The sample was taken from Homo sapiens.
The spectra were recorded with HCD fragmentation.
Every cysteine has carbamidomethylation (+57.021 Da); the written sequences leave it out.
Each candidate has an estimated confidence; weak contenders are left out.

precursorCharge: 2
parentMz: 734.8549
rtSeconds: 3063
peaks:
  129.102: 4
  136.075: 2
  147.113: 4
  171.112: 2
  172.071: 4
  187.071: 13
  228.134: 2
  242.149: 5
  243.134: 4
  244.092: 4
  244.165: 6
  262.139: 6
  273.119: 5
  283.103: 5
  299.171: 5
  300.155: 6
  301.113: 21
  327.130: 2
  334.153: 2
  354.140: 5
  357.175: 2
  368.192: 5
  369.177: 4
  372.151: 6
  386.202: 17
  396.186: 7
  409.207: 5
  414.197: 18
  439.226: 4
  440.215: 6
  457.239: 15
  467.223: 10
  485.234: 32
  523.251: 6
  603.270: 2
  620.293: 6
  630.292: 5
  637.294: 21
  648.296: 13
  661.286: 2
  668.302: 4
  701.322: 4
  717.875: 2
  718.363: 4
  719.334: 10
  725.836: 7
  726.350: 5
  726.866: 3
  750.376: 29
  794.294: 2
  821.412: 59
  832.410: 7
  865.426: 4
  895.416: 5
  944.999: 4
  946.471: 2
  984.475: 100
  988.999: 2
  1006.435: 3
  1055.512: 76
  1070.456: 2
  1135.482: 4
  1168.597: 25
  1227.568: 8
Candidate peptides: {"GGGELAYALNNFDK": "99%"}
Chemical formula: C65H97N17O22
Theoretical neutral mass: 1467.6994 Da
Precursor mass error: -2.8 ppm
Intensity explained: 82%
Protein: Catenin alpha-1 (CTNNA1, P35221)
Residues: 274-287
Measured neutral mass: 1467.695 Da
Ions assigned:
147.113	y1
262.139	y2
409.207	y3
523.251	y4
637.294	y5
750.376	y6
821.412	y7
984.475	y8
1055.512	y9
1168.597	y10
172.071	b3
301.113	b4
414.197	b5
485.234	b6
648.296	b7
719.334	b8
832.410	b9
129.102	y1-H2O
283.103	b4-H2O
396.186	b5-H2O
467.223	b6-H2O
630.292	b7-H2O
701.322	b8-H2O
273.119	a4
386.202	a5
457.239	a6
187.071	internal-GE
228.134	internal-LN
243.134	internal-EL
244.092	internal-GGE
299.171	internal-ALN
300.155	internal-GEL
357.175	internal-GGEL
136.075	imm. Y